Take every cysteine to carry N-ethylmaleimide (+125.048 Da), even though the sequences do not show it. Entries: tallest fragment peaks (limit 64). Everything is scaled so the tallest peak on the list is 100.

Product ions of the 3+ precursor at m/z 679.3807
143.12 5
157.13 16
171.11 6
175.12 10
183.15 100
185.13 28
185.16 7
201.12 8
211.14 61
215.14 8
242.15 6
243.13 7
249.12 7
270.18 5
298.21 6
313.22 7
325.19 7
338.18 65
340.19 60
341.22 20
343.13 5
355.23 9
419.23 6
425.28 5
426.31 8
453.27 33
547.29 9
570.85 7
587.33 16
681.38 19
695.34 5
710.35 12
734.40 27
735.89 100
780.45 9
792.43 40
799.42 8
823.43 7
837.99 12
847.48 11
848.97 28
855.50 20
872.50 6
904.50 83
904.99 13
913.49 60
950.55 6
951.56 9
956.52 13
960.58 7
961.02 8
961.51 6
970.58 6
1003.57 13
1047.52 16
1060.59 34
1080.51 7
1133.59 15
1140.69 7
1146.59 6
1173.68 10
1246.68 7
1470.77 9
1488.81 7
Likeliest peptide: (+26)-ALEILPNLVSHKIEDYR
Match probability: 0.80
Measured neutral mass: 2035.120 Da
Ions assigned:
y(1)	175.12
a(2)	183.15
b(2)	211.14
int. LE-CO	215.14
int. LE	243.13
int. LPN	325.19
y(2)	338.18
b(3)	340.19
a(4)	425.28
b(4)	453.27
y(5)	695.34
y(12)++	735.89
y(13)++	792.43
y(6)	823.43
y(14)++	848.97
y(15)-NH3++	904.99
y(15)++	913.49
y(8)	1047.52
y(9)	1146.59
y(12)	1470.77

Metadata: The sample derives from Drosophila melanogaster. Sample conditions: strain: S2R+; material: cells; silac mix: Hakai knockdown (heavy) vs lacZ control knockdown (light), forward. Protein digestion was performed with trypsin. Measured on Q Exactive Plus (HCD).